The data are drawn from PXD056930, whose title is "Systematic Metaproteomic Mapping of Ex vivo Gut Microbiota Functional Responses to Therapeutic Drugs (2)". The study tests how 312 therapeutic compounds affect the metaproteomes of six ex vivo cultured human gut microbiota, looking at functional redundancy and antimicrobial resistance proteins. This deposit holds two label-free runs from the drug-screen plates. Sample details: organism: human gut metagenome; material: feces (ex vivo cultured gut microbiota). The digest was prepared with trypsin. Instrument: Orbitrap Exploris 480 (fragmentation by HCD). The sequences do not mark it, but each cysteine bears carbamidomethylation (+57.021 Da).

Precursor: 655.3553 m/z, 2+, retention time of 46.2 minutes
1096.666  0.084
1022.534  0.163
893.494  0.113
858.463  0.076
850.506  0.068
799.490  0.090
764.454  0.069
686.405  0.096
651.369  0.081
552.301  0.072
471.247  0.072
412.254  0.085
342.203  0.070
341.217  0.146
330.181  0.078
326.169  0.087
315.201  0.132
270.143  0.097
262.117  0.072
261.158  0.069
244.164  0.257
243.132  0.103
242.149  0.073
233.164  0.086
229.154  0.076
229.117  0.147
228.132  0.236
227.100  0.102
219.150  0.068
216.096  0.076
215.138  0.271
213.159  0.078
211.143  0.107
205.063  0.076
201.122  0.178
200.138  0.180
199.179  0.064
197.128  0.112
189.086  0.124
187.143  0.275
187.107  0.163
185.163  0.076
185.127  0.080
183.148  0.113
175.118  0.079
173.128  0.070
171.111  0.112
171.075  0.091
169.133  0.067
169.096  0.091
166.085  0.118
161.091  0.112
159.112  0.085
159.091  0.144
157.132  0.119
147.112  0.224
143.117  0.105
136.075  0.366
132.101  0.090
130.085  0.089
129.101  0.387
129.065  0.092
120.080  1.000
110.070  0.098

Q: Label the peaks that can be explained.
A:
mz,ion
129.101,y1-H2O
130.085,y1-NH3
136.075,Y immonium
147.112,y1
161.091,a2
171.075,b2-H2O
189.086,b2
270.143,b3-H2O
552.301,y4
651.369,y5
764.454,y6
893.494,y7
1022.534,y8

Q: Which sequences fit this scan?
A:
1. TSVEEIVELYK, 90%

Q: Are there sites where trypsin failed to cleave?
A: No missed cleavages.